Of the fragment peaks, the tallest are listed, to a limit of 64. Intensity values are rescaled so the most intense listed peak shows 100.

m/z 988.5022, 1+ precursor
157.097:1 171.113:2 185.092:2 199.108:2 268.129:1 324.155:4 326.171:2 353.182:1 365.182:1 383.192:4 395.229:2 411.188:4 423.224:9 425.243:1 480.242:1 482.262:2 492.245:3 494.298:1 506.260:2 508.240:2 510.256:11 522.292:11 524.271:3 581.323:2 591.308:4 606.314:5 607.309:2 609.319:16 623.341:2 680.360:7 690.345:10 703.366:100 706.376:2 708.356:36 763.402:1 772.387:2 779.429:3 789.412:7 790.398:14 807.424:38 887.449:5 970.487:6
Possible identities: {"TPSPPEVVY": "99%"}
PTMs: none
Formula: C46H69N9O15
Theoretical neutral mass: 987.4913 Da
Measured neutral mass: 987.495 Da
Residues the ladder does not order: E6-V7
Annotated peaks: y6 at 703.366, b8 at 807.424, b7 at 708.356, y7 at 790.398, int(PPEVV) at 522.292, b7-18 at 690.345, int(PPEV) at 423.224, b8-18 at 789.412, a7 at 680.360, precursor-18 at 970.487, y5 at 606.314, y8 at 887.449, b4 at 383.192, int(PPE) at 324.155, int(SPPE) at 411.188, a8 at 779.429, y7-18 at 772.387, b2 at 199.108, int(PS) at 185.092, int(PEV) at 326.171, int(PSPPE) at 508.240, int(PSPPEV) at 607.309, a2 at 171.113, b4-18 at 365.182, b5 at 480.242, int(PS-28) at 157.097

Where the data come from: Biological source: Homo sapiens. Recorded for this sample: strain: C1R.B*35:01; material: B-lymphoblastoid cells; genotype: transfected with HLA-B*35:01; treatment: uninfected; extract: HLA class I peptides immunopurified with W6/32 antibody; fraction: pool 5. No protease was added before measurement. Which instrument? Q Exactive.